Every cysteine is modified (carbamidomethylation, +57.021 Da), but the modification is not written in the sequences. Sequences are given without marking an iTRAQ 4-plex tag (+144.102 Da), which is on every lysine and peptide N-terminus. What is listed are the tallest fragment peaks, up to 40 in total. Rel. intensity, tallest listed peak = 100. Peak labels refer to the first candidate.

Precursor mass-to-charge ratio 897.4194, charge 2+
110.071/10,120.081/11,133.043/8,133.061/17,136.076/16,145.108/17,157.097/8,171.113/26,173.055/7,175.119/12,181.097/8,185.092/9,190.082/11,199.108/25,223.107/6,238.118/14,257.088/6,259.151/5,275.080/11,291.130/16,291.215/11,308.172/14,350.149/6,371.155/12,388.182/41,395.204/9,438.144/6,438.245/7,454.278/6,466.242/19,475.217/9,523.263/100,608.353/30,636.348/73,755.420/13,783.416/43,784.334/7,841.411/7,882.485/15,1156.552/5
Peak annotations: 133.061 = y1, 190.082 = y2, 291.130 = y3, 388.182 = y4, 475.217 = y5, 308.172 = b1, 395.204 = b2, 466.242 = b3, 523.263 = b4, 636.348 = b5, 783.416 = b6, 882.485 = b7, 1156.552 = b9, 173.055 = y2-NH3, 371.155 = y4-NH3, 438.245 = a3, 608.353 = a5, 755.420 = a6, 157.097 = SP-CO internal, 171.113 = GL internal, 181.097 = PT-H2O internal, 185.092 = SP internal, 199.108 = PT internal, 275.080 = CN internal, 438.144 = CNY internal, 120.081 = F immonium, 133.043 = C(cam) immonium, 136.076 = Y immonium, 145.108 = whole tag
Sequences that fit:
- YSAGLFVCNYSPTGN - 0.99
PTMs: only the fixed ones
Calculated mass: 1792.8212 Da
Precursor mass error: +1.7 ppm
Bond coverage: 13 of 14
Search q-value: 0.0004
Organism: Mus musculus
Precursor neutral mass: 1792.824 Da
Specificity: one end was not made by the enzyme

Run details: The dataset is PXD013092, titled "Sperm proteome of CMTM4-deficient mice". Sampled organism(s): Mus musculus. Sample details: material: sperm; itraq mix: Cmtm4 knockout and wild type. The proteins underwent trypsin digestion. Source instrument: Q Exactive.